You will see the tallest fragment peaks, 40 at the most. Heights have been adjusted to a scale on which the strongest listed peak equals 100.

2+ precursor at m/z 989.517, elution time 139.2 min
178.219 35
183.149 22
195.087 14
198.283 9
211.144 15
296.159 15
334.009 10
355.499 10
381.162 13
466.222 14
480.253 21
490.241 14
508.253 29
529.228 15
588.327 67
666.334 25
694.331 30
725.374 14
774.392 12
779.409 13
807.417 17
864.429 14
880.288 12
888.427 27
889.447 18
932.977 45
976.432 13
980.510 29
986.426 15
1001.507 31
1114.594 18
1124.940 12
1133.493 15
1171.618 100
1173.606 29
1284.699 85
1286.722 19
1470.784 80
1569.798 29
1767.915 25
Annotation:
- 588.33: y5
- 774.39: y7 +AD
- 888.43: y8 +N
- 1001.51: y9 +L
- 1114.59: y10 +L
- 1171.62: y11 +G
- 1284.70: y12 +L
- 1470.78: y13 +W
- 508.25: b5
- 694.33: b6 +W
- 807.42: b7 +L
- 864.43: b8 +G
- 296.16: b3-H2O
- 490.24: b5-H2O
- 480.25: b9-H2O^2
- 666.33: a6
- 980.51: precursor-H2O^2
- 195.09: internal GH
Match: EALGHWLGLLNADGWIGR
Assignment confidence: 0.90
Modifications: none
Chemical formula: C91H136N26O24
Theoretical neutral mass: 1977.0221 Da
Share of listed intensity explained: 61%
Bond coverage: 8 of 17
Protein's organism: Homo sapiens
Observed mass: 1977.019 Da

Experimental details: Organism: Homo sapiens. Protein digestion was performed with trypsin. The instrument in this experiment was Orbitrap Fusion Lumos.